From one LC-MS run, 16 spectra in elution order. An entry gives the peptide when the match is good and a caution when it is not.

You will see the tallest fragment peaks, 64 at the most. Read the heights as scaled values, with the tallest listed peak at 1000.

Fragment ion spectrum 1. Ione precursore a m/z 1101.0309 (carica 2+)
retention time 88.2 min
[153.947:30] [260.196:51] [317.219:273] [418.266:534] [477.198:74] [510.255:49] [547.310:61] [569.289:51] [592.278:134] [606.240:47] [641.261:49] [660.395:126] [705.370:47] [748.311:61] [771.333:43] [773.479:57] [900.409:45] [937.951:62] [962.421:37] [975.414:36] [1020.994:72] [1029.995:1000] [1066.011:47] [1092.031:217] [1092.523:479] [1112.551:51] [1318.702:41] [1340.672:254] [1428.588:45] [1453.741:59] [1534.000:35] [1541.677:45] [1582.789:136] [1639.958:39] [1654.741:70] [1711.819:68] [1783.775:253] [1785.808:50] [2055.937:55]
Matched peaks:
y2 +IK	260.196
y3 +G	317.219
y4 +T	418.266
y5 +E	547.310
y6 +L	660.395
y7 +L	773.479
y12	1340.672
y13 +L	1453.741
y14 +E	1582.789
y15 +E	1711.819
y16^2 +Y	937.951
y18^2 +PS	1029.995
b7	748.311
b13	1428.588
b14 +L	1541.677
b15 +L	1654.741
b16 +E	1783.775
y18-H2O^2	1020.994
p-H2O^2	1092.031
p-NH3^2	1092.523
internal PSYE	477.198
internal PSYEE	606.240
Rank 1: AAPSYEELSNSQELLETGIK + a sodium ion in place of a proton (+21.982 Da) (site open), good
Source protein: ATP synthase subunit beta (atpD, P0ABB6)
Location: 113-132
Observed mass: 2200.047 Da

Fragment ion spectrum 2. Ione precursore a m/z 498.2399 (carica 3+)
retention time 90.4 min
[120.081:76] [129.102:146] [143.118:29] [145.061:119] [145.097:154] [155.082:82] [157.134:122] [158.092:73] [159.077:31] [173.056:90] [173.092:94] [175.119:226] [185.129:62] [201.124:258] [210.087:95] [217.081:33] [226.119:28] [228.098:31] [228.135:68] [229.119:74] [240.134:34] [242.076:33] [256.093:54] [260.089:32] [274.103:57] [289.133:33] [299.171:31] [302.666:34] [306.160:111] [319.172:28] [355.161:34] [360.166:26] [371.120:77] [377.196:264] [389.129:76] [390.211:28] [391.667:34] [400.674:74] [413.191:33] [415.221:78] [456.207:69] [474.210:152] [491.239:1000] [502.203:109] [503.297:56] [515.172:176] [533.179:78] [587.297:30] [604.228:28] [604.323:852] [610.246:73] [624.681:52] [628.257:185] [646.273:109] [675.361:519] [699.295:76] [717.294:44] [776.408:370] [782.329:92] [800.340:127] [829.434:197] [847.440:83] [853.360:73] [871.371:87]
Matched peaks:
y1 +R	175.119
y2 +M	306.160
y3 +A	377.196
y4 +N	491.239
y5 +I	604.323
y5^2	302.666
y6 +A	675.361
y7 +T	776.408
y8 +A	847.440
b2 +N[Deamidated]G	173.056
b3 +T	274.103
b4 +D	389.129
b6 +GS	533.179
b7 +L	646.273
y1-NH3	158.092
y2-NH3	289.133
y3-NH3	360.166
y4-NH3	474.210
y5-NH3	587.297
y8-H2O	829.434
y8-H2O^2	415.221
b3-H2O	256.093
b4-H2O	371.120
b6-H2O	515.172
b7-H2O	628.257
b8-H2O	699.295
b9-H2O	800.340
b10-H2O	871.371
a2	145.061
internal AT-CO	145.097
internal AT-H2O	155.082
internal LA-CO	157.134
internal GT	159.077
internal AT	173.092
internal LA	185.129
internal SL	201.124
internal TD	217.081
internal IN	228.135
internal DGS-H2O	242.076
internal DGS	260.089
internal AIN	299.171
Rank 1: N[Deamidated]GTDGSLATAINAMR, firm
Molecular formula: C59H101N19O24S
Source protein: Phospho-2-dehydro-3-deoxyheptonate aldolase, Tyr-sensitive (aroF, P00888)
Location: 188-202
Observed mass: 1491.698 Da

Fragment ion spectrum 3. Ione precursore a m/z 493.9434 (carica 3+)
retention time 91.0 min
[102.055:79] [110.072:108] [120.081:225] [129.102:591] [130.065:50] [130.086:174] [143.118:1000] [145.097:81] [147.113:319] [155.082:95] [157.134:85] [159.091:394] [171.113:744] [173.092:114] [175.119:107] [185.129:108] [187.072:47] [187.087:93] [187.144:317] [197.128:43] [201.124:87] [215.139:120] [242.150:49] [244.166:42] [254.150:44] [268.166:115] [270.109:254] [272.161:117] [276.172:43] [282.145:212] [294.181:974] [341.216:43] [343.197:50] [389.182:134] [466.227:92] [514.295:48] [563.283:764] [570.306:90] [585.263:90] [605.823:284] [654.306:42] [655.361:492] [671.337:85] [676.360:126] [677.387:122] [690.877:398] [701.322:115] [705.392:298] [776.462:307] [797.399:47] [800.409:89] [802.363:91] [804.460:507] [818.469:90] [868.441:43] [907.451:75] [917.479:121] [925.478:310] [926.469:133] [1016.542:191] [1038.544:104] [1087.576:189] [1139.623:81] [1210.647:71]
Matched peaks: none made
Rank 1: no peptide assigned
Observed mass: 1478.808 Da

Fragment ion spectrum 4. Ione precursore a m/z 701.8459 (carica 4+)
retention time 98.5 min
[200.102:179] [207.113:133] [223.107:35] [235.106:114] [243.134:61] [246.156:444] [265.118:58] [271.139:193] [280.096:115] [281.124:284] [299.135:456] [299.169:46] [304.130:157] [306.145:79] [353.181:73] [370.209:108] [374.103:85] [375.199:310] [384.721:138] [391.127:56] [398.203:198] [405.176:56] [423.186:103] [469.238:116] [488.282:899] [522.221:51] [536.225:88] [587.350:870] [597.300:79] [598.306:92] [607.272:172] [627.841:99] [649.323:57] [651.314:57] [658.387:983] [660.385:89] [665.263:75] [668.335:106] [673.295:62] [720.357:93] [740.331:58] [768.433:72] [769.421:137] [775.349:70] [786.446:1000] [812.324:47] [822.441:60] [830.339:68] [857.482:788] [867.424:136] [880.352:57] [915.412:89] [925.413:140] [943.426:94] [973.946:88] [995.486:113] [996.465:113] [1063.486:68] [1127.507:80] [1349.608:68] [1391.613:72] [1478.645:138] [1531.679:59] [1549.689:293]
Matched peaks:
y2 +AR	246.156
y3 +E	375.199
y4 +I	488.282
y5 +V	587.350
y6 +A	658.387
y7 +Q	786.446
y8 +A	857.482
y12^2	627.841
b4	423.186
b7 +MEF	830.339
b8 +L	943.426
b11 +KYD	1349.608
b12 +E	1478.645
b13 +A	1549.689
b13^2	775.349
b17^2	973.946
y7-H2O	768.433
y7-NH3	769.421
y7-H2O^2	384.721
b3-H2O	304.130
b4-H2O	405.176
b6-H2O	665.263
b7-H2O	812.324
b8-H2O	925.413
b13-H2O	1531.679
b16-H2O^2	915.412
internal AQ	200.102
internal IE	243.134
internal YT	265.118
internal AQA	271.139
internal PSN-H2O	281.124
internal PSN	299.135
internal VAQ	299.169
internal VAQA	370.209
internal PSNV	398.203
internal PSNVA	469.238
internal PSNVAQ	597.300
internal PSNVAQ M+1	598.306
Rank 1: ASYTMEFLKYDEAPSNVAQAVIEAR picked at isotope +1, firm
Molecular formula: C124H191N31O41S
Source protein: Elongation factor G (fusA, P0A6N0)
Location: 678-702
Observed mass: 2803.354 Da (M+1 peak)

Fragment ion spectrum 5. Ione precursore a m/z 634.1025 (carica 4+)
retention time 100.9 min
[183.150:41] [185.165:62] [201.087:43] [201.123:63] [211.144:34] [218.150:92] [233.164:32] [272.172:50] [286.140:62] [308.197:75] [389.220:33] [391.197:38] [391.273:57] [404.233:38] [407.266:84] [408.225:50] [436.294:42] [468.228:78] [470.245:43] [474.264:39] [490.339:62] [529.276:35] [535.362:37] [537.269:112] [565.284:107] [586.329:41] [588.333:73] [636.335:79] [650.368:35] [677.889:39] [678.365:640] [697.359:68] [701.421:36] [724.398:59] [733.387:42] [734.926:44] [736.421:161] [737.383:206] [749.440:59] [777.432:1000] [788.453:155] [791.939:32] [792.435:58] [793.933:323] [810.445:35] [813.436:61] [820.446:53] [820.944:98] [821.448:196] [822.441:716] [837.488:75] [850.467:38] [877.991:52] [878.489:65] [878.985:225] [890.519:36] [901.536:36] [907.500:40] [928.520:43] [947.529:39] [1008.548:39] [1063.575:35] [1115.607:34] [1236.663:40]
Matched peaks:
y2 +AK	218.150
y3 +W	404.233
y6 +TVE	733.387
y15^2	813.436
y2-NH3	201.123
b4-NH3	468.228
b5-NH3	565.284
b6-NH3	678.365
b7-NH3	777.432
b7-NH3^2	389.220
b8-NH3	890.519
b9-NH3	947.529
internal IGD	286.140
internal PPI	308.197
internal PPIV	407.266
internal KPPI	436.294
Rank 1: C[Carbamidomethyl]VKPPIVIGDVSRPAPITVEWAK picked at isotope +1, tentative
Observed mass: 2532.381 Da (M+1 peak)

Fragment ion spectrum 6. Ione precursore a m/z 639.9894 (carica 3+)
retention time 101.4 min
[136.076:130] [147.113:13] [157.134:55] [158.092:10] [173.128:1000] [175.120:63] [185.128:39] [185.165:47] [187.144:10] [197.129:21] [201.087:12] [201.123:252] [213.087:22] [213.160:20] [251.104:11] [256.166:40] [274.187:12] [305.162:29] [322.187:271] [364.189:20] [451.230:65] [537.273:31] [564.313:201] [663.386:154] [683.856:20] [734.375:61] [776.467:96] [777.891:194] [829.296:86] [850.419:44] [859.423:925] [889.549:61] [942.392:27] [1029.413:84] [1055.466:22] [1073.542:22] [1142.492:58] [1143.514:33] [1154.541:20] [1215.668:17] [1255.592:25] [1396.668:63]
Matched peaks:
y1 +R	175.120
y2 +F	322.187
y3 +E	451.230
y4 +L	564.313
y5 +V	663.386
y6 +L	776.467
y7 +L	889.549
y10 +NPD	1215.668
y11^2 +E[Cation:Na]	683.856
y12^2 +T	734.375
y13^2 +S	777.891
y14^2 +Y	859.423
b2 +TV	201.123
b3 +Y	364.189
b9	1029.413
b10 +L	1142.492
b11 +L	1255.592
y1-NH3	158.092
y2-NH3	305.162
y14-H2O^2	850.419
a2	173.128
internal LV-CO	185.165
internal PD	213.087
internal LV	213.160
internal YS	251.104
imm. Y	136.076
Rank 1: TVYSTENPDLLVLEFR + a sodium ion in place of a proton (+21.982 Da) (site open), good
Source protein: Phosphoribosylaminoimidazole-succinocarboxamide synthase (purC, P0A7D9)
Location: 14-29
Observed mass: 1916.946 Da

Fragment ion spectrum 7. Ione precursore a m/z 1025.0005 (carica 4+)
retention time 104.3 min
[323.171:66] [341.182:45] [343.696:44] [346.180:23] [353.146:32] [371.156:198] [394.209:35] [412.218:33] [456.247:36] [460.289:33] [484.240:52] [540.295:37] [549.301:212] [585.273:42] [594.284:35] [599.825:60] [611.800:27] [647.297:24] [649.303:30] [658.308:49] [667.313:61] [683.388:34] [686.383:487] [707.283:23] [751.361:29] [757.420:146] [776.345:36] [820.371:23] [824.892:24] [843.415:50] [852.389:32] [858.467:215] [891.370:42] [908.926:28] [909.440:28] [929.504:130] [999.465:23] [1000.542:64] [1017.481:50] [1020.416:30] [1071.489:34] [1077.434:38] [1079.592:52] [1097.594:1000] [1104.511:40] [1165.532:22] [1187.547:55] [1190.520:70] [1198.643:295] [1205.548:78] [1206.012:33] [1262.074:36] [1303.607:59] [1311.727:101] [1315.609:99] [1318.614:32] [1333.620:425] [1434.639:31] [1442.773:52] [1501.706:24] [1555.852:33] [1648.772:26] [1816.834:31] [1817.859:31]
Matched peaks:
y4	460.289
y6 +PE	686.383
y6^2	343.696
y7 +A	757.420
y8 +T	858.467
y9 +A	929.504
y10 +A	1000.542
y11 +P	1097.594
y11^2	549.301
y12 +T	1198.643
y12^2	599.825
y13 +I	1311.727
b6	683.388
b7 +C[Carbamidomethyl]	843.415
b9 +SS	1017.481
b10 +S	1104.511
b12 +TQ	1333.620
b12^2	667.313
b14 +PA	1501.706
b14^2	751.361
b16^2 +SD	852.389
b17^2 +I	908.926
b23^2	1262.074
b24^2 +L	1318.614
b34^2	1817.859
y9-H2O^2	456.247
y11-H2O	1079.592
y11-H2O^2	540.295
b9-H2O	999.465
b11-H2O	1187.547
b11-H2O^2	594.284
b12-H2O	1315.609
b12-H2O^2	658.308
internal TPAA	341.182
internal PASD	371.156
internal PAATA	412.218
internal PASDI	484.240
Rank 1: YVIGHLC[Carbamidomethyl]SSSTQPASDIYEDEGILM[Oxidation]ITPAATAPELTAR picked at isotope +3, firm
Molecular formula: C177H281N45O62S2
Observed mass: 4095.973 Da (M+3 peak)

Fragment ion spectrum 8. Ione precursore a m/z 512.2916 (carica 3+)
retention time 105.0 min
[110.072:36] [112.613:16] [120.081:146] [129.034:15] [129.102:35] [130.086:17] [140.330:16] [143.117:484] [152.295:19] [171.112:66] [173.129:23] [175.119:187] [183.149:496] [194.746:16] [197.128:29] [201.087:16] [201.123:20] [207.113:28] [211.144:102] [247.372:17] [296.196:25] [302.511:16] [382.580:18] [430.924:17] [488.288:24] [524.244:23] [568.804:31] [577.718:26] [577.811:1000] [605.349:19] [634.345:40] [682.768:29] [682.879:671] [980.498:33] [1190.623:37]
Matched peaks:
y1 +R	175.119
y10^2	577.811
y12^2 +PI	682.879
b2 +GL	171.112
y10-H2O^2	568.804
a2	143.117
internal TV-CO	173.129
internal LP-CO	183.149
internal PV	197.128
internal TV	201.123
internal LP	211.144
internal PVV	296.196
Rank 1: GLPIPVVITVYADR + a sodium ion in place of a proton (+21.982 Da) (site open), speculative
Observed mass: 1533.853 Da

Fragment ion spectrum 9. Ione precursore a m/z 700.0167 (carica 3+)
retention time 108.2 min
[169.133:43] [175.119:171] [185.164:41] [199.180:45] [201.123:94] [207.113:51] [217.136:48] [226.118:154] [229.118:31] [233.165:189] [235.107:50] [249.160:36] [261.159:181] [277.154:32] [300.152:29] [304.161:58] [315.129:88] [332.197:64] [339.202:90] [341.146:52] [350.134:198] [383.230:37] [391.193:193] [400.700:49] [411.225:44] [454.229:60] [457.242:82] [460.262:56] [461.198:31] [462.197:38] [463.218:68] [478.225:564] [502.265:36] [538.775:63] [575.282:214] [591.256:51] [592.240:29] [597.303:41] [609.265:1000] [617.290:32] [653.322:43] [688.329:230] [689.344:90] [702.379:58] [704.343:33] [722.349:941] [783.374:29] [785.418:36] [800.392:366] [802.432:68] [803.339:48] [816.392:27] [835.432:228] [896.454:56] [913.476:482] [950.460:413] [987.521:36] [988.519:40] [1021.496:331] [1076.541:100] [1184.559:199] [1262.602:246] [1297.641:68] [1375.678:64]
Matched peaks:
y1 +R	175.119
y2 +E	304.161
y3 +S	391.193
y4 +S	478.225
y5 +M	609.265
y6 +I	722.349
y7 +I	835.432
y8 +D	950.460
y9 +A	1021.496
y10 +Y	1184.559
y11 +L	1297.641
b2 +LF	261.159
b3 +A	332.197
b5 +QD	575.282
b7 +PQ	800.392
b8 +L	913.476
b9 +Y	1076.541
b11 +AD	1262.602
b12 +I	1375.678
y4-NH3	461.198
y5-H2O	591.256
y5-NH3	592.240
y6-H2O	704.343
b8-NH3	896.454
a2	233.165
internal DI-CO	201.123
internal YA-CO	207.113
internal PQ	226.118
internal DI	229.118
internal YA	235.107
internal LY-CO	249.160
internal LY	277.154
internal AQD	315.129
internal PQL	339.202
internal QDP	341.146
internal YAD	350.134
internal DPQL	454.229
internal FAQD	462.197
internal LYAD	463.218
internal PQLY	502.265
internal PQLYAD	688.329
Rank 1: LFAQDPQLYADIIMSSER picked at isotope +1, firm
Molecular formula: C93H145N23O30S
Source protein: T-protein (tyrA, P07023)
Location: 295-312
Observed mass: 2097.028 Da (M+1 peak)

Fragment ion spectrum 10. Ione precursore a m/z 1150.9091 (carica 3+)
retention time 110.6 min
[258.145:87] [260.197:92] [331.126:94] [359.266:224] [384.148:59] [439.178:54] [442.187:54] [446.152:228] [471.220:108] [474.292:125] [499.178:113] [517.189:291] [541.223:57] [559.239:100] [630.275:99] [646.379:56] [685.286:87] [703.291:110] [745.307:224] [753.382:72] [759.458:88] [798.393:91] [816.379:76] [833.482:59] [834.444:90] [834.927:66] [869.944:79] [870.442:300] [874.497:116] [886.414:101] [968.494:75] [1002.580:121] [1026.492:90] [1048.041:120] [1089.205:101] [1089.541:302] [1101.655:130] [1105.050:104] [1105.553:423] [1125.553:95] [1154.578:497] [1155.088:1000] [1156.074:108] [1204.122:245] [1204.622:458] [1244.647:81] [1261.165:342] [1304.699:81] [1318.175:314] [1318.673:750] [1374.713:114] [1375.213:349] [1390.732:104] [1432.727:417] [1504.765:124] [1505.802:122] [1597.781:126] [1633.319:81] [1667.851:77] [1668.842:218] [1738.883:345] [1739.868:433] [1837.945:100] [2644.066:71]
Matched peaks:
y2 +LK	260.197
y3 +V	359.266
y4 +D	474.292
y6 +TA	646.379
y7 +I	759.458
y8 +D	874.497
y9 +K	1002.580
y10 +V	1101.655
y13 +SSD	1390.732
y14^2 +N[Deamidated]	753.382
y15 +Y	1668.842
y15^2	834.927
y16 +A	1739.868
y16^2	870.442
y20^2	1048.041
y21^2 +D	1105.553
y22^2 +V	1155.088
y23^2 +V	1204.622
y24^2 +L	1261.165
y25^2 +D	1318.673
y26^2 +I	1375.213
y27^2 +D	1432.727
b3 +SVA	258.145
b5-NH3	442.187
b7-NH3	685.286
b10-NH3	1026.492
b11-NH3	1125.553
internal SQD	331.126
Rank 1: SVANSQDIDLVVDANAVAYN[Deamidated]SSDVKDITADVLK, tentative; or SVANSQDIDLVVDAN[Deamidated]AVAYNSSDVKDITADVLK, speculative; or SVAN[Deamidated]SQDIDLVVDANAVAYNSSDVKDITADVLK, speculative
The site of the modification is ambiguous.
Source protein: Chaperone protein Skp (skp, P0AEU9)
Location: 126-158
Observed mass: 3449.705 Da

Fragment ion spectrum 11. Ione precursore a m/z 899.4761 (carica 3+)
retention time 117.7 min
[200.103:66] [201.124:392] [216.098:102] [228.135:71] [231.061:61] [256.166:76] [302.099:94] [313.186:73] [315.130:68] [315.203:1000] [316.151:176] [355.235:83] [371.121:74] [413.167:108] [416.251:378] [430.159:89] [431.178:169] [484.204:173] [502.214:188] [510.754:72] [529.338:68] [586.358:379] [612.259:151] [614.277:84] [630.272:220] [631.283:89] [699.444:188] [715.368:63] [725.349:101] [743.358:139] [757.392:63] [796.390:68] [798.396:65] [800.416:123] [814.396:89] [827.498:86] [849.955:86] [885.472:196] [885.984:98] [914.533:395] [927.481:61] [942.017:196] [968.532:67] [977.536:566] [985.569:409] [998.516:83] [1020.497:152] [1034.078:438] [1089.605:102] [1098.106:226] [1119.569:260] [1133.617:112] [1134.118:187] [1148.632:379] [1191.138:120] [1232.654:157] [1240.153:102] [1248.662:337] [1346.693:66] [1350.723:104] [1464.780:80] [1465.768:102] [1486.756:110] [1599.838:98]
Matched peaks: none made
Rank 1: unassigned
Observed mass: 2695.406 Da

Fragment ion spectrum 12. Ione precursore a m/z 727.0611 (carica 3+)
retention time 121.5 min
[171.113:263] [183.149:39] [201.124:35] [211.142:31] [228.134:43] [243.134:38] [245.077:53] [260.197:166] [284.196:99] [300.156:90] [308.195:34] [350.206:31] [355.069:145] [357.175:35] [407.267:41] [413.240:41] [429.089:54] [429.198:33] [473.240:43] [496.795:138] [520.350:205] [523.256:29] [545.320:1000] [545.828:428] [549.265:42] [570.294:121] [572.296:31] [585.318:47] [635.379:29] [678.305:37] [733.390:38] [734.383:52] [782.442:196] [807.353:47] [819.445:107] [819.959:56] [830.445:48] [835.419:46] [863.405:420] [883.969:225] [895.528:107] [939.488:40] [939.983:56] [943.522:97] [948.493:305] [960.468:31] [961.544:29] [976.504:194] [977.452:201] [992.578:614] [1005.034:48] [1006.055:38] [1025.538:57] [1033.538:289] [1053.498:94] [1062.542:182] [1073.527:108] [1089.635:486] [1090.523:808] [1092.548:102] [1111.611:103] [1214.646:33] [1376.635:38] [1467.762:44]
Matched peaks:
y2 +LK	260.197
y3 +F	407.267
y4 +L	520.350
y5 +D	635.379
y6 +F	782.442
y7 +L	895.528
y8 +P	992.578
y8^2	496.795
y9 +P	1089.635
y9^2	545.320
y12 +E[Cation:Na]LN	1467.762
y12^2	734.383
y14^2 +GI	819.445
y15^2 +E	883.969
y16^2 +E	948.493
y17^2 +I	1005.034
y18^2 +G	1033.538
b2 +LG	171.113
b3 +I	284.196
b4 +E	413.240
b8	863.405
b9 +L	976.504
b10 +N	1090.523
y16-H2O^2	939.488
y16-NH3^2	939.983
b10-NH3	1073.527
a8	835.419
a10	1062.542
internal PL-CO	183.149
internal PL	211.142
internal LN	228.134
internal IE	243.134
internal GIE	300.156
internal PPL	308.195
internal GIEE	429.198
internal PLFD	473.240
internal FDLF	523.256
internal PPLFD	570.294
internal PLFDLF	733.390
Rank 1: LGIEEGIELNPPLFDLFLK with a sodium ion in place of a proton (+21.982 Da) (unlocalised), good
Source protein: Phosphoribosylaminoimidazole-succinocarboxamide synthase (purC, P0A7D9)
Location: 105-123
Observed mass: 2178.161 Da

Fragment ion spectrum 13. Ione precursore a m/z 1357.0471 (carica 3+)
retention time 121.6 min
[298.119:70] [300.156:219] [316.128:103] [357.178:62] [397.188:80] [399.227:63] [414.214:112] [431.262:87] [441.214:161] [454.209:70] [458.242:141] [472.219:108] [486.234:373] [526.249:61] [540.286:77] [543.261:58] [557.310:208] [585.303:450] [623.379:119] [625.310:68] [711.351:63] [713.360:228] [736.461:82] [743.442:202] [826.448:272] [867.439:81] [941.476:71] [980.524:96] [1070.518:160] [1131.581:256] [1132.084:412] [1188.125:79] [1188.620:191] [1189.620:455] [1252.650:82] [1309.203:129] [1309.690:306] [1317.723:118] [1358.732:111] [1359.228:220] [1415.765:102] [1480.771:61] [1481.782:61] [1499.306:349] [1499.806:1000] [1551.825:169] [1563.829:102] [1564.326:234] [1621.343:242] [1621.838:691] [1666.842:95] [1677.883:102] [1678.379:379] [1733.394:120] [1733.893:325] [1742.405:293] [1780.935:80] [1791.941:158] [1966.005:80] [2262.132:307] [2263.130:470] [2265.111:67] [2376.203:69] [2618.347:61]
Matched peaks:
y4	431.262
y7 +ALQ	743.442
y11	1189.620
y12 +K	1317.723
y13 +Y	1480.771
y14 +A	1551.825
y15 +D	1666.842
y17 +WL	1966.005
y20 +PQ[Deamidated]A	2263.130
y20^2	1132.084
y21 +L	2376.203
y21^2	1188.620
y23 +LE	2618.347
y23^2	1309.690
y24^2 +V	1359.228
y25^2 +L	1415.765
y27^2 +PA	1499.806
y28^2 +E	1564.326
y29^2 +D	1621.838
y30^2 +I	1678.379
y31^2 +Q	1742.405
y32^2 +V	1791.941
b3 +GIE	300.156
b4 +W	486.234
b5 +V	585.303
b6 +Q	713.360
b7 +I	826.448
b8 +D	941.476
b9 +E	1070.518
b14	1563.829
y31-H2O^2	1733.394
y31-NH3^2	1733.893
a4	458.242
a5	557.310
internal EW-H2O	298.119
internal EW	316.128
internal QID	357.178
internal WVQ	414.214
internal EWVQ	543.261
internal PALVLE	623.379
y13 M+1	1481.782
Rank 1: GIEWVQIDEPALVLELPQ[Deamidated]AWLDAYKPAYDALQGQVK picked at isotope +1, good
Molecular formula: C190H287N43O56
Source protein: 5-methyltetrahydropteroyltriglutamate--homocysteine methyltransferase (metE, Q8X8L5)
Location: 202-237
Observed mass: 4068.119 Da (M+1 peak)

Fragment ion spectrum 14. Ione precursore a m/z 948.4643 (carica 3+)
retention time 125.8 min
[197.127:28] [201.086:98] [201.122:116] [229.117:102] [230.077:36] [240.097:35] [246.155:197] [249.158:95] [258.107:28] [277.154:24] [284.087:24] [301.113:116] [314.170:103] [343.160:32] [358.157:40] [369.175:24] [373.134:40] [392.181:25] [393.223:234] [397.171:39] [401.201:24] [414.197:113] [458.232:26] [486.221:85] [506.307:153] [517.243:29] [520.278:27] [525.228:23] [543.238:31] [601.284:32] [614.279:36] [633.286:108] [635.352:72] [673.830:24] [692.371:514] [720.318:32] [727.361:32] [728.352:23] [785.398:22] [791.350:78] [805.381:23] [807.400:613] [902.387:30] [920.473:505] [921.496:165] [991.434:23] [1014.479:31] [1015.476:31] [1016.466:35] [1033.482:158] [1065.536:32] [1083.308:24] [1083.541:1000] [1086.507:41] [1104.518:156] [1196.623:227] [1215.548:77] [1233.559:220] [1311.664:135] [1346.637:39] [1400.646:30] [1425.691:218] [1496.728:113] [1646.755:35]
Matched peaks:
y2 +AR	246.155
y3 +F	393.223
y4 +L	506.307
y5 +E	635.352
y6 +G	692.371
y7 +N[Deamidated]	807.400
y8 +L	920.473
y9 +Y	1083.541
y10 +I	1196.623
y11 +D	1311.664
y12 +N	1425.691
y13 +A	1496.728
b2 +LD	229.117
b3 +E	358.157
b4 +Q	486.221
b5 +F	633.286
b6 +S	720.318
b7 +A	791.350
b9 +EL	1033.482
b10 +A	1104.518
b11 +E	1233.559
b12 +L	1346.637
b15 +AND	1646.755
y9-H2O	1065.536
b8-H2O	902.387
b9-H2O	1015.476
b9-NH3	1016.466
b10-H2O	1086.507
b11-H2O	1215.548
b13-NH3	1400.646
a2	201.122
internal AE	201.086
internal ND	230.077
internal EQ-H2O	240.097
internal IY-CO	249.158
internal EQ	258.107
internal IY	277.154
internal AND	301.113
internal AEL	314.170
internal NDI	343.160
internal DEQ	373.134
internal DIY	392.181
internal SAEL	401.201
internal LAND	414.197
Rank 1: LDEQFSAELAELANDIYLN[Deamidated]GELFAR picked at isotope +1, good
Molecular formula: C127H192N30O44
Source protein: Dipeptidyl carboxypeptidase (dcp, P24171)
Location: 91-115
Observed mass: 2842.371 Da (M+1 peak)

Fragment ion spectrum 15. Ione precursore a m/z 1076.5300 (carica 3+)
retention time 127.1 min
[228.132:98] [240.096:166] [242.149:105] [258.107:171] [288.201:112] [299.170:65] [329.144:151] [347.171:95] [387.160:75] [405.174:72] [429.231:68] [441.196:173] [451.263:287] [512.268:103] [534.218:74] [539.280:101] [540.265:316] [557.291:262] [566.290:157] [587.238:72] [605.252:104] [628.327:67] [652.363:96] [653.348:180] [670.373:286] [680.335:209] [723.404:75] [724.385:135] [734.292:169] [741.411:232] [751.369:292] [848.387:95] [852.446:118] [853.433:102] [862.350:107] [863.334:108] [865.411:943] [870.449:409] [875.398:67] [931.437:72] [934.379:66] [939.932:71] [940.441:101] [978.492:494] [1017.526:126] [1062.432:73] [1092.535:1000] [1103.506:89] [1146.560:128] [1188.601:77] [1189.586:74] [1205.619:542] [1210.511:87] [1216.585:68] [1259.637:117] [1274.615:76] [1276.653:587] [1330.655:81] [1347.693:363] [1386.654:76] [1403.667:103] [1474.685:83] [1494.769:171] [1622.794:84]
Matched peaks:
y2 +LR	288.201
y3 +Y	451.263
y4 +D	566.290
y5 +N	680.335
y6 +A	751.369
y7 +N	865.411
y8 +I	978.492
y9 +N	1092.535
y10 +L	1205.619
y11 +A	1276.653
y12 +A	1347.693
y13 +F	1494.769
b2 +QL	242.149
b5 +TDV	557.291
b6 +L	670.373
b7 +A	741.411
b8 +E	870.449
b9 +F	1017.526
b10 +E	1146.560
b11 +Q	1274.615
b12 +E	1403.667
b13 +A	1474.685
y7-NH3	848.387
y10-NH3	1188.601
y11-NH3	1259.637
y12-NH3	1330.655
b4-NH3	441.196
b5-H2O	539.280
b5-NH3	540.265
b6-H2O	652.363
b6-NH3	653.348
b7-H2O	723.404
b7-NH3	724.385
b8-H2O	852.446
b8-NH3	853.433
internal LN	228.132
internal EQ-H2O	240.096
internal EQ	258.107
internal ALN	299.170
internal QEA	329.144
internal QFA	347.171
internal FEQ	405.174
internal LTDV	429.231
internal EFEQ	534.218
Rank 1: QLTDVLAEFEQEAEQFAALNINANDYLR picked at isotope +2, firm
Molecular formula: C142H217N37O49
Source protein: Flagellar motor switch protein FliG (fliG, P0ABZ3)
Location: 51-78
Observed mass: 3226.568 Da (M+2 peak)

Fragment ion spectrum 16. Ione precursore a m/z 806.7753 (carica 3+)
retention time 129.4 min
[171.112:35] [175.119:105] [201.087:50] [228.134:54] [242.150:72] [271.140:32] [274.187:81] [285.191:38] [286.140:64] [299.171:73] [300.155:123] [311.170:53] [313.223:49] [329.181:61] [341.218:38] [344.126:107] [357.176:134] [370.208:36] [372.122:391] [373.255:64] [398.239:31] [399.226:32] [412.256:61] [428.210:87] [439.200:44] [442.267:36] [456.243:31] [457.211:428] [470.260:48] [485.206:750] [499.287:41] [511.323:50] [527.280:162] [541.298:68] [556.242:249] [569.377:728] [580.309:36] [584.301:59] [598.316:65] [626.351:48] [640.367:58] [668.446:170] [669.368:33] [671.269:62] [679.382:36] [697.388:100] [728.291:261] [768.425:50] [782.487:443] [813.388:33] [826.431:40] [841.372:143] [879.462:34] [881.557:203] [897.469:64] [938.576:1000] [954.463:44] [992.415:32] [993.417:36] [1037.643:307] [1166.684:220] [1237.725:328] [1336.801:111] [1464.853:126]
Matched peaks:
y1 +R	175.119
y2 +V	274.187
y3 +V	373.255
y5 +PV	569.377
y5^2	285.191
y6 +V	668.446
y7 +N	782.487
y8 +V	881.557
y9 +G	938.576
y10 +V	1037.643
y11 +E	1166.684
y12 +A	1237.725
y13 +V	1336.801
y15 +GA	1464.853
b3 +C[Pyro-carbamidomethyl]DL	372.122
b4 +I	485.206
b5 +A	556.242
b6 +D	671.269
b7 +G	728.291
b8 +I	841.372
b9 +I	954.463
a3	344.126
a4	457.211
internal GI	171.112
internal AE	201.087
internal GAV	228.134
internal IGA	242.150
internal GVN	271.140
internal DGI	286.140
internal GAVA	299.171
internal IAD	300.155
internal NVP	311.170
internal GIIG	341.218
internal IADG	357.176
internal VGVN	370.208
internal DGII	399.226
Rank 1: C[Pyro-carbamidomethyl]DLIADGIIGAVAEVGVNVPVVVR, fair
Observed mass: 2417.304 Da

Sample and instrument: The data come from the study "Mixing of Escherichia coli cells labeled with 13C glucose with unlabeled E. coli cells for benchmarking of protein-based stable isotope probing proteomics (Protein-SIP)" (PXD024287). Taxon: Escherichia coli. Benchmark for protein-based stable isotope probing (Protein-SIP) algorithms. Escherichia coli was grown to near-complete labeling on M9 glucose in which 1% or 10% of the glucose was single-carbon (13C2) or fully labeled (13C1-6) 13C glucose, in triplicate cultures. Labeled cells were then mixed with unlabeled cells at fixed ratios (50% to 99% unlabeled) to test quantification of partial labeling. Conditions of this sample: strain: K-12; material: cell pellet; medium: M9 minimal medium with glucose. Proteolysis was carried out with trypsin. Spectra were acquired by HCD fragmentation; the instrument was Q Exactive Plus.